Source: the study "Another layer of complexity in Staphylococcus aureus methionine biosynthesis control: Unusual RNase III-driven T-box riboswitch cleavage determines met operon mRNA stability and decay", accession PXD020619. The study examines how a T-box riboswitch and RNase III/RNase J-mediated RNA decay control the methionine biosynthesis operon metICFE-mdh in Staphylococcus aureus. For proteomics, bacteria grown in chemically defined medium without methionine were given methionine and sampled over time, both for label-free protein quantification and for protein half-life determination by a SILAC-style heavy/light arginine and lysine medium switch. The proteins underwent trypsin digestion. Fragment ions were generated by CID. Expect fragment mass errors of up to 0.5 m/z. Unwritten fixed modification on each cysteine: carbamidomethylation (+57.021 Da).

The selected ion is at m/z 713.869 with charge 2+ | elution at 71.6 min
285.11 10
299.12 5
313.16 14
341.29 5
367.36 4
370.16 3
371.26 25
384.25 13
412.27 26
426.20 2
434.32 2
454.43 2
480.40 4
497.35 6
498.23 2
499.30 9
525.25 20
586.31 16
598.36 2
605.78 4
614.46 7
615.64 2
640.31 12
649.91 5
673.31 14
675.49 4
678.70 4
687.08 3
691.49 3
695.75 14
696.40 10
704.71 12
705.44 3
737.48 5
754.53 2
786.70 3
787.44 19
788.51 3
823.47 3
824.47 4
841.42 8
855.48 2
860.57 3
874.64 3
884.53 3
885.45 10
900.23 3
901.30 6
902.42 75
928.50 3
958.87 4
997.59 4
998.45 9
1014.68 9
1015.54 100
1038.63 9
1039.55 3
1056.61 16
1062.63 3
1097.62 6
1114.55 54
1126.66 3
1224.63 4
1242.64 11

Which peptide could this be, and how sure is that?
AGAIVIDNSSQWR(+10.01)
Posterior probability: 99%

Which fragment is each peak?
a4 (285.11), b4 (313.16), y2 (371.26), a5 (384.25), b5 (412.27), a6 (497.35), y3 (499.30), b6 (525.25), y4 (586.31), y10(2+) (614.46), b7 (640.31), y11(2+) (649.91), y5 (673.31), prec-H2O(2+) (704.71), b8-NH3 (737.48), b8 (754.53), y6 (787.44), y6 13C (788.51), b9-H2O (823.47), b9-NH3 (824.47), b9 (841.42), y7-NH3 (885.45), y7 (902.42), b10 (928.50), y8-NH3 (998.45), y8 (1015.54), b11-H2O (1038.63), b11 (1056.61), y9-NH3 (1097.62), y9 (1114.55), b12-H2O (1224.63), b12 (1242.64)

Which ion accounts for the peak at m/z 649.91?
The signal at m/z 649.91 corresponds to y11(2+), namely the last 11 residues (AIVIDNSSQWR), charge 2+.

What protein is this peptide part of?
Aspartate-semialdehyde dehydrogenase (asd, A0A0H3KGC8), residues 87 to 99.

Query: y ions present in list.
y2, y3, y4, y5, y6, y7, y8, y9, y10 and y11.

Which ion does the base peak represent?
m/z 1015.54: y8, the last 8 residues (IDNSSQWR), charge 1+.